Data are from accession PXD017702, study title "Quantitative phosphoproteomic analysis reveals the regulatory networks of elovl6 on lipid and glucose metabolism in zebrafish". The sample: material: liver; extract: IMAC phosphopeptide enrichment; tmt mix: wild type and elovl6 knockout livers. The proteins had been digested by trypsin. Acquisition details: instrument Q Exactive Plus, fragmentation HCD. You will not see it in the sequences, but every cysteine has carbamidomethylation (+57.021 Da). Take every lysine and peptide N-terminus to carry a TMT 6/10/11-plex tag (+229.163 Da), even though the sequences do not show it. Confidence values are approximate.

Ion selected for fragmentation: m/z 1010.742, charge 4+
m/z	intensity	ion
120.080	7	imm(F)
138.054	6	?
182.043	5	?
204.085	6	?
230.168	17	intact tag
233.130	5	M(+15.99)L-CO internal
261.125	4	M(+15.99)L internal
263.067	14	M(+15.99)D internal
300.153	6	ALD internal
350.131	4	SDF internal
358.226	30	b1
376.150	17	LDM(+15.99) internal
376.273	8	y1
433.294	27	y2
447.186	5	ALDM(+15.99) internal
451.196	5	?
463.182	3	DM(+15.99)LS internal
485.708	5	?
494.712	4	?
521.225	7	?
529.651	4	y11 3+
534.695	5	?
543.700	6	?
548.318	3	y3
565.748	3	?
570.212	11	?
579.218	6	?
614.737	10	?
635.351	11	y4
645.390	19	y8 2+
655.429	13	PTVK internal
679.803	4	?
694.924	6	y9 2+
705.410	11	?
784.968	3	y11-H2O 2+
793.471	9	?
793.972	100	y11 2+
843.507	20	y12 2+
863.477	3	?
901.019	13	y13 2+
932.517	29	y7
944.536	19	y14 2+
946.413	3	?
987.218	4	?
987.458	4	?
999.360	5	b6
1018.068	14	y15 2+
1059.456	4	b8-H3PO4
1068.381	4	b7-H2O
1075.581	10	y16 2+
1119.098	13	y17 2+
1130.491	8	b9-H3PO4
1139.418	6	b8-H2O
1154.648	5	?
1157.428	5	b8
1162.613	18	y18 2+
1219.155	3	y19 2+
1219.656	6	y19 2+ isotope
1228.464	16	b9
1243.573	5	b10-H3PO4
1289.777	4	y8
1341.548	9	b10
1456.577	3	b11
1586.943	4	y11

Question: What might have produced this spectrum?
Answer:
1. QPS(+79.97)M(+15.99)DDSAALDM(+15.99)LSSDFSDVPTVKPTVSDGK, 99%

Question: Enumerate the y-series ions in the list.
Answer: y1, y2, y3, y4, y7, y8, y9, y11, y12, y13, y14, y15, y16, y17, y18 and y19.

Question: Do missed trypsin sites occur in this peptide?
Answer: The peptide contains none.